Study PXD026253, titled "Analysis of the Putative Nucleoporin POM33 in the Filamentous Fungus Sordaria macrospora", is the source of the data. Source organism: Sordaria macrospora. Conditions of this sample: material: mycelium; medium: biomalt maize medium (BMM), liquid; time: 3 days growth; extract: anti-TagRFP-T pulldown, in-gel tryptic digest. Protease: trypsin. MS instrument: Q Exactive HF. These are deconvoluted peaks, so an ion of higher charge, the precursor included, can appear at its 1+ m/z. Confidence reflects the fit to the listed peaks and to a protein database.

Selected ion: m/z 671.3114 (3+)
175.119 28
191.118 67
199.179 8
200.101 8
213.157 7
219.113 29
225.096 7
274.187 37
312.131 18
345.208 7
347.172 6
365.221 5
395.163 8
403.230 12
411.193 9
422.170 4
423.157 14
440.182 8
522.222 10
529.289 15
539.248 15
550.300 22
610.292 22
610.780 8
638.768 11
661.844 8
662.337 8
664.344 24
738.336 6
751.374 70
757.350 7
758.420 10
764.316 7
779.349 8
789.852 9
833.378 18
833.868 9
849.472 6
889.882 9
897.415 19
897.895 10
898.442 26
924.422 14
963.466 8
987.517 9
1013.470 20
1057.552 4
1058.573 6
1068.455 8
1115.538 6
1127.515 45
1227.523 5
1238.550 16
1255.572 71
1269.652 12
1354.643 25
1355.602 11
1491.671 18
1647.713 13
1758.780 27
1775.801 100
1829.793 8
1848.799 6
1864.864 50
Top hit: FAQSSHVQNS[+27.9949]FSNFEVR (very likely)
Formula: C88H126N26O29
Mass error: -3.0 ppm
Bond coverage: 14 of 16
From protein: Nucleoporin POM33 (SMACR_00774, A0A8S8ZVA8)
Organism: Sordaria macrospora
Precursor neutral mass: 2010.912 Da
Stretches of unproven order: S4-H6
Fragment assignments: 175.119 [y1] | 274.187 [y2] | 403.230 [y3] | 550.300 [y4] | 664.344 [y5] | 751.374 [y6] | 898.442 [y7] | 1013.470 [y8] | 1127.515 [y9] | 1255.572 [y10] | 1354.643 [y11] | 833.378 [y14 2+] | 897.415 [y15 2+] | 1864.864 [y16] | 219.113 [b2] | 347.172 [b3] | 1238.550 [y10-NH3] | 1775.801 [y15-H2O] | 924.422 [y16-NH3 2+] | 191.118 [a2] | 225.096 [int SH] | 312.131 [int SSH]